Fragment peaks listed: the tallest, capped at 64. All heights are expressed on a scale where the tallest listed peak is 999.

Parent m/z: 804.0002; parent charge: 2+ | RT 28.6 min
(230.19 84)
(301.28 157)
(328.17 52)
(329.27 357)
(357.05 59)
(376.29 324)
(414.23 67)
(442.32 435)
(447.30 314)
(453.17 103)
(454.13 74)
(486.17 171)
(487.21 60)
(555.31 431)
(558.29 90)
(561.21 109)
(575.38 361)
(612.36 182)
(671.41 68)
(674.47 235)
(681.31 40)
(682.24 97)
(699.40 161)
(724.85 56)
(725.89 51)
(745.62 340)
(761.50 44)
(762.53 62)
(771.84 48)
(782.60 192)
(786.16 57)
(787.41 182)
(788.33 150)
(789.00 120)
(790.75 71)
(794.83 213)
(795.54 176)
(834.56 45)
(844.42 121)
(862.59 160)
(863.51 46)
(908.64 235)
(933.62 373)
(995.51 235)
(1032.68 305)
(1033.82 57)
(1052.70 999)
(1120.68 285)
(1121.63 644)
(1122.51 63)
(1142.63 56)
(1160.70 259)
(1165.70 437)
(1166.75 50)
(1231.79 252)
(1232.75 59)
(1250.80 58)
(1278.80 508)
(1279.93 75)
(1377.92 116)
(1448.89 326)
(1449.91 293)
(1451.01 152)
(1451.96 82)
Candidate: (+229.16)-VLLGSYAVQAK(+229.16) (confidence 0.99)
Calculated monoisotopic mass: 1605.9860 Da | Share of listed intensity explained: 65% | Cleavages seen: 10 of 10 | Organism: Homo sapiens | Measured neutral mass: 1605.986 Da
Fragment matches:
(230.19 84) <unassigned>
(301.28 157) <a1>
(328.17 52) <unassigned>
(329.27 357) <b1>
(357.05 59) <unassigned>
(376.29 324) <y1>
(414.23 67) <a2>
(442.32 435) <b2>
(447.30 314) <y2>
(453.17 103) <unassigned>
(454.13 74) <unassigned>
(486.17 171) <unassigned>
(487.21 60) <unassigned>
(555.31 431) <b3>
(558.29 90) <y3-NH3>
(561.21 109) <unassigned>
(575.38 361) <y3>
(612.36 182) <b4>
(671.41 68) <a5>
(674.47 235) <y4>
(681.31 40) <unassigned>
(682.24 97) <unassigned>
(699.40 161) <b5>
(724.85 56) <unassigned>
(725.89 51) <unassigned>
(745.62 340) <y5>
(761.50 44) <unassigned>
(762.53 62) <unassigned>
(771.84 48) <unassigned>
(782.60 192) <unassigned>
(786.16 57) <unassigned>
(787.41 182) <unassigned>
(788.33 150) <unassigned>
(789.00 120) <unassigned>
(790.75 71) <unassigned>
(794.83 213) <precursor-H2O++>
(795.54 176) <unassigned>
(834.56 45) <a6>
(844.42 121) <unassigned>
(862.59 160) <b6>
(863.51 46) <b6 isotope>
(908.64 235) <y6>
(933.62 373) <b7>
(995.51 235) <y7>
(1032.68 305) <b8>
(1033.82 57) <b8 isotope>
(1052.70 999) <y8>
(1120.68 285) <unassigned>
(1121.63 644) <unassigned>
(1122.51 63) <unassigned>
(1142.63 56) <b9-H2O>
(1160.70 259) <b9>
(1165.70 437) <y9>
(1166.75 50) <y9 isotope>
(1231.79 252) <b10>
(1232.75 59) <b10 isotope>
(1250.80 58) <unassigned>
(1278.80 508) <y10>
(1279.93 75) <y10 isotope>
(1377.92 116) <unassigned>
(1448.89 326) <unassigned>
(1449.91 293) <unassigned>
(1451.01 152) <unassigned>
(1451.96 82) <unassigned>

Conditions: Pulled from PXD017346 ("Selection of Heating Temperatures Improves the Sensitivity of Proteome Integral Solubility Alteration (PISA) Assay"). The sample comes from Homo sapiens. Experimental condition: material: cell line lysate. Protease: trypsin. Instrument used: Orbitrap Fusion. Fragmentation used: CID. Low-resolution MS/MS; allow 0.5 m/z on fragment masses.